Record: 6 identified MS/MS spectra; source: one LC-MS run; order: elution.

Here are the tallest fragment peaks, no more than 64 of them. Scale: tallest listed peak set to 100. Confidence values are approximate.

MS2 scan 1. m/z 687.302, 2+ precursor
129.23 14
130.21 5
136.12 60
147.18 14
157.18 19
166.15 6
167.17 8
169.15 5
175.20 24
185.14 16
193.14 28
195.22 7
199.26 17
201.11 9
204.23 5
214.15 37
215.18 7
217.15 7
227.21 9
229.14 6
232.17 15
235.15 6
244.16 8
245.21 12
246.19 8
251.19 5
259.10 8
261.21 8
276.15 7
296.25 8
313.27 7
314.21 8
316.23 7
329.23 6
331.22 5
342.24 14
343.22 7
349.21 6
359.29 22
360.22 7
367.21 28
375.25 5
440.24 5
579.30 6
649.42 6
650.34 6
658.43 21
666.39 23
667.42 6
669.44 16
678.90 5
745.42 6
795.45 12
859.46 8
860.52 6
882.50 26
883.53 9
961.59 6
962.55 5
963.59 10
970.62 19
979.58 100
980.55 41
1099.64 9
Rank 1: SSGYPSESGYPSR
Estimated probability: 99%
Interpreted peaks:
129.23 14 ?
130.21 5 ?
136.12 60 Imm-Y
147.18 14 a2
157.18 19 b2-18 or y1-18
166.15 6 ?
167.17 8 ?
169.15 5 ?
175.20 24 b2 or y1
185.14 16 ?
193.14 28 ?
195.22 7 ?
199.26 17 ?
201.11 9 ?
204.23 5 a3
214.15 37 b3-18
215.18 7 ?
217.15 7 ?
227.21 9 ?
229.14 6 ?
232.17 15 b3
235.15 6 ?
244.16 8 y2-18
245.21 12 y2-17
246.19 8 ?
251.19 5 ?
259.10 8 ?
261.21 8 ?
276.15 7 ?
296.25 8 ?
313.27 7 ?
314.21 8 ?
316.23 7 ?
329.23 6 ?
331.22 5 ?
342.24 14 y3-17
343.22 7 ?
349.21 6 ?
359.29 22 y3
360.22 7 y3 isotope
367.21 28 a4
375.25 5 ?
440.24 5 ?
579.30 6 ?
649.42 6 y6-17
650.34 6 ?
658.43 21 ?
666.39 23 y6
667.42 6 y6 isotope
669.44 16 ?
678.90 5 ?
745.42 6 ?
795.45 12 y7
859.46 8 ?
860.52 6 ?
882.50 26 y8
883.53 9 y8 isotope
961.59 6 y9-18
962.55 5 ?
963.59 10 ?
970.62 19 ?
979.58 100 y9
980.55 41 y9 isotope
1099.64 9 ?

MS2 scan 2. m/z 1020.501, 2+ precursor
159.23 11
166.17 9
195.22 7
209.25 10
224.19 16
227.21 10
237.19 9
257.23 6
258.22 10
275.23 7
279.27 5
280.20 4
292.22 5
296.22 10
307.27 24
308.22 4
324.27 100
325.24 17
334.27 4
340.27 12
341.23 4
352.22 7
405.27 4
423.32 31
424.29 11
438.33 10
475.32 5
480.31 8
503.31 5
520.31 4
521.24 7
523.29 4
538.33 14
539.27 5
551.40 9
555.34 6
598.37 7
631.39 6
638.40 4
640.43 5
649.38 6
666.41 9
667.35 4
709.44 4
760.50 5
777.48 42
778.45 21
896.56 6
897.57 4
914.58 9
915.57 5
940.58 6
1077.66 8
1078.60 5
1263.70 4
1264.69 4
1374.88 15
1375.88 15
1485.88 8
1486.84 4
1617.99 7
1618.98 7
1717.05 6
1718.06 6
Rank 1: WHVDQPTVYHPELYQK
Estimated probability: 99%
Interpreted peaks:
159.23 11 ?
166.17 9 ?
195.22 7 ?
209.25 10 ?
224.19 16 ?
227.21 10 ?
237.19 9 ?
257.23 6 y2-18
258.22 10 y2-17
275.23 7 y2
279.27 5 ?
280.20 4 ?
292.22 5 ?
296.22 10 a2
307.27 24 ?
308.22 4 ?
324.27 100 b2
325.24 17 ?
334.27 4 ?
340.27 12 ?
341.23 4 ?
352.22 7 ?
405.27 4 b3-18
423.32 31 b3
424.29 11 b3 isotope
438.33 10 y3
475.32 5 ?
480.31 8 ?
503.31 5 ?
520.31 4 b4-18
521.24 7 ?
523.29 4 ?
538.33 14 b4
539.27 5 b4 isotope
551.40 9 y4
555.34 6 ?
598.37 7 ?
631.39 6 ?
638.40 4 a5
640.43 5 ?
649.38 6 b5-17
666.41 9 b5
667.35 4 b5 isotope
709.44 4 ?
760.50 5 y6-17
777.48 42 y6
778.45 21 y6 isotope
896.56 6 y7-18
897.57 4 ?
914.58 9 y7
915.57 5 y7 isotope
940.58 6 ?
1077.66 8 y8
1078.60 5 y8 isotope
1263.70 4 b10
1264.69 4 b10 isotope
1374.88 15 y11
1375.88 15 y11 isotope
1485.88 8 y12-17
1486.84 4 y12-17 isotope
1617.99 7 y13
1618.98 7 y13 isotope
1717.05 6 y14
1718.06 6 y14 isotope

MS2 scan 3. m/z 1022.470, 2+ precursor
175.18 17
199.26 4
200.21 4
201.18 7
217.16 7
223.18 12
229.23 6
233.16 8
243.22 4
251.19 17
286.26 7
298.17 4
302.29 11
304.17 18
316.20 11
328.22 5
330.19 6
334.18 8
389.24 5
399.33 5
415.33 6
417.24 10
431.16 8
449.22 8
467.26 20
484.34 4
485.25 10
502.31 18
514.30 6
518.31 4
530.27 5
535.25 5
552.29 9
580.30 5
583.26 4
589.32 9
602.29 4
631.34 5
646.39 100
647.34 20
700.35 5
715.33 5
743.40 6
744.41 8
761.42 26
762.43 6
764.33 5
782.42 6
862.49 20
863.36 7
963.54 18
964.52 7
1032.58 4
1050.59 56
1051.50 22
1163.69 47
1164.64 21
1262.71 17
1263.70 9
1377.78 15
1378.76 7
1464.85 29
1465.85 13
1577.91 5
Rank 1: YSTDLSDVLSTTN(+0.98)GSPTER
Estimated probability: 95%
Interpreted peaks:
175.18 17 y1
199.26 4 ?
200.21 4 ?
201.18 7 ?
217.16 7 ?
223.18 12 a2
229.23 6 ?
233.16 8 b2-18
243.22 4 ?
251.19 17 b2
286.26 7 y2-18
298.17 4 ?
302.29 11 ?
304.17 18 y2
316.20 11 ?
328.22 5 ?
330.19 6 ?
334.18 8 b3-18
389.24 5 ?
399.33 5 ?
415.33 6 ?
417.24 10 ?
431.16 8 ?
449.22 8 b4-18
467.26 20 b4
484.34 4 y4-18
485.25 10 y4-17
502.31 18 y4
514.30 6 ?
518.31 4 ?
530.27 5 ?
535.25 5 ?
552.29 9 a5
580.30 5 b5
583.26 4 ?
589.32 9 y5
602.29 4 ?
631.34 5 ?
646.39 100 y6
647.34 20 y6 isotope
700.35 5 ?
715.33 5 ?
743.40 6 y7-18
744.41 8 y7-17
761.42 26 y7
762.43 6 y7 isotope
764.33 5 b7-18
782.42 6 b7
862.49 20 y8
863.36 7 ?
963.54 18 y9
964.52 7 y9 isotope
1032.58 4 y10-18
1050.59 56 y10
1051.50 22 y10 isotope
1163.69 47 y11
1164.64 21 ?
1262.71 17 y12
1263.70 9 y12 isotope
1377.78 15 y13
1378.76 7 y13 isotope
1464.85 29 y14
1465.85 13 y14 isotope
1577.91 5 y15

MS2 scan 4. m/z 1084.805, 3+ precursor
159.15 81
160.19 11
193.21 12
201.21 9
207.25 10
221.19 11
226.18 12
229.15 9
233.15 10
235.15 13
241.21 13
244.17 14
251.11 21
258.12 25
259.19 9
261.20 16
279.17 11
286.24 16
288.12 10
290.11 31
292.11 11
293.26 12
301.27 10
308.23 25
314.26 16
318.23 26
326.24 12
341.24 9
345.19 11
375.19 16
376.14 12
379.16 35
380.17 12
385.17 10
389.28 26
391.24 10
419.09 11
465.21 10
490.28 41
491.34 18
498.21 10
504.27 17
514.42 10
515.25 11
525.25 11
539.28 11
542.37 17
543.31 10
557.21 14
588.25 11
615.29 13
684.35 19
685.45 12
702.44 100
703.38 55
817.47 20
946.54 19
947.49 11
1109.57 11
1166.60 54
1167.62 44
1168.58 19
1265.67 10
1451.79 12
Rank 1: GSYAYQPYNENTGADGIWVGYEDPDTAGNK
Estimated probability: 90%
Interpreted peaks:
159.15 81 Imm-W
160.19 11 ?
193.21 12 ?
201.21 9 ?
207.25 10 ?
221.19 11 ?
226.18 12 ?
229.15 9 ?
233.15 10 ?
235.15 13 ?
241.21 13 ?
244.17 14 y2-17
251.11 21 ?
258.12 25 ?
259.19 9 ?
261.20 16 y2
279.17 11 ?
286.24 16 ?
288.12 10 ?
290.11 31 b3-18
292.11 11 ?
293.26 12 ?
301.27 10 y3-17
308.23 25 b3
314.26 16 ?
318.23 26 y3
326.24 12 ?
341.24 9 ?
345.19 11 ?
375.19 16 ?
376.14 12 ?
379.16 35 b4
380.17 12 b4 isotope
385.17 10 ?
389.28 26 y4
391.24 10 ?
419.09 11 ?
465.21 10 ?
490.28 41 y5
491.34 18 y5 isotope
498.21 10 ?
504.27 17 ?
514.42 10 ?
515.25 11 ?
525.25 11 ?
539.28 11 ?
542.37 17 b5
543.31 10 ?
557.21 14 ?
588.25 11 ?
615.29 13 ?
684.35 19 ?
685.45 12 ?
702.44 100 y7
703.38 55 y7 isotope
817.47 20 y8
946.54 19 y9
947.49 11 y9 isotope
1109.57 11 y10
1166.60 54 y11
1167.62 44 y11 isotope
1168.58 19 ?
1265.67 10 y12
1451.79 12 y13

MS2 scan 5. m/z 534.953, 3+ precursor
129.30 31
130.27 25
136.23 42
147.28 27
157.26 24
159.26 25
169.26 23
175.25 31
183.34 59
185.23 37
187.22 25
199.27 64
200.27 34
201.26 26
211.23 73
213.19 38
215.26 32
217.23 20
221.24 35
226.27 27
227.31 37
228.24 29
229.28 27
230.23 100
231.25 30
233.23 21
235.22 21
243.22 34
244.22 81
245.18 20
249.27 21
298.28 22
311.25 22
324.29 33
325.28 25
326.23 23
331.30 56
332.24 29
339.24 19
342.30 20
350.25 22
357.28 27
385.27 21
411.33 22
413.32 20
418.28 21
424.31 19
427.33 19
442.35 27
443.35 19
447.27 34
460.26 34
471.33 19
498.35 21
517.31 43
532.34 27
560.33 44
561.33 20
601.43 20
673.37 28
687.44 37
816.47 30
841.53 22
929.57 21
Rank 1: FSDPLILENIESPK selected as M+1
Estimated probability: 99%
Interpreted peaks:
129.30 31 ?
130.27 25 ?
136.23 42 ?
147.28 27 y1
157.26 24 ?
159.26 25 ?
169.26 23 ?
175.25 31 ?
183.34 59 ?
185.23 37 ?
187.22 25 ?
199.27 64 ?
200.27 34 ?
201.26 26 ?
211.23 73 ?
213.19 38 ?
215.26 32 ?
217.23 20 b2-18
221.24 35 ?
226.27 27 ?
227.31 37 ?
228.24 29 ?
229.28 27 ?
230.23 100 ?
231.25 30 ?
233.23 21 ?
235.22 21 b2
243.22 34 ?
244.22 81 y2
245.18 20 ?
249.27 21 ?
298.28 22 ?
311.25 22 ?
324.29 33 ?
325.28 25 ?
326.23 23 ?
331.30 56 y3
332.24 29 ?
339.24 19 ?
342.30 20 ?
350.25 22 b3
357.28 27 ?
385.27 21 ?
411.33 22 ?
413.32 20 ?
418.28 21 ?
424.31 19 ?
427.33 19 ?
442.35 27 ?
443.35 19 ?
447.27 34 b4
460.26 34 y4
471.33 19 ?
498.35 21 ?
517.31 43 ?
532.34 27 a5
560.33 44 b5
561.33 20 b5 isotope
601.43 20 ?
673.37 28 b6
687.44 37 y6
816.47 30 y7
841.53 22 ?
929.57 21 y8

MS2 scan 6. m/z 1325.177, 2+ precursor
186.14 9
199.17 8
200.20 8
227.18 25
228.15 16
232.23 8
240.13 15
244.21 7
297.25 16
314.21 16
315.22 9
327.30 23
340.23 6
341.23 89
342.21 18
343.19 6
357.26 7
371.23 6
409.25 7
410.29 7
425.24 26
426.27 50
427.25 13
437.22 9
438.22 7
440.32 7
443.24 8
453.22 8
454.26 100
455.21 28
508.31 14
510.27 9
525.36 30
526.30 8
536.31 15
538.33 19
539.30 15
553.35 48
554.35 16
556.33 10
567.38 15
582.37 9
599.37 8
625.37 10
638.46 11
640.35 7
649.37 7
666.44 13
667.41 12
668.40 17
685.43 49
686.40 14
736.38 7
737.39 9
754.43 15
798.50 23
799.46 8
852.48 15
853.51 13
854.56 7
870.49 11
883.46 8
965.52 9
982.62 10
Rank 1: EQGQISQVGGGIQQNVEVLPENLVN
Estimated probability: 90%
Interpreted peaks:
186.14 9 ?
199.17 8 ?
200.20 8 ?
227.18 25 ?
228.15 16 ?
232.23 8 y2
240.13 15 b2-18
244.21 7 ?
297.25 16 b3-18
314.21 16 ?
315.22 9 ?
327.30 23 y3-18
340.23 6 ?
341.23 89 ?
342.21 18 ?
343.19 6 ?
357.26 7 ?
371.23 6 ?
409.25 7 ?
410.29 7 ?
425.24 26 b4-18
426.27 50 b4-17
427.25 13 b4-17 isotope
437.22 9 ?
438.22 7 ?
440.32 7 ?
443.24 8 b4
453.22 8 ?
454.26 100 ?
455.21 28 ?
508.31 14 ?
510.27 9 ?
525.36 30 ?
526.30 8 ?
536.31 15 ?
538.33 19 b5-18
539.30 15 ?
553.35 48 ?
554.35 16 ?
556.33 10 b5
567.38 15 ?
582.37 9 ?
599.37 8 ?
625.37 10 b6-18
638.46 11 ?
640.35 7 ?
649.37 7 ?
666.44 13 ?
667.41 12 ?
668.40 17 y6-17
685.43 49 y6
686.40 14 y6 isotope
736.38 7 ?
737.39 9 ?
754.43 15 b7-17
798.50 23 y7
799.46 8 y7 isotope
852.48 15 b8-18
853.51 13 ?
854.56 7 ?
870.49 11 b8
883.46 8 ?
965.52 9 ?
982.62 10 ?

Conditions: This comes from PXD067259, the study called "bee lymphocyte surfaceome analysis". organism=Apis mellifera. Recorded for this sample: material: hemocytes; extract: cell-surface tryptic shaving peptides. The enzyme used for digestion was trypsin. Fragmentation by HCD; spectra measured on Orbitrap Exploris 240. MS2 resolution: low (0.5 m/z tolerance).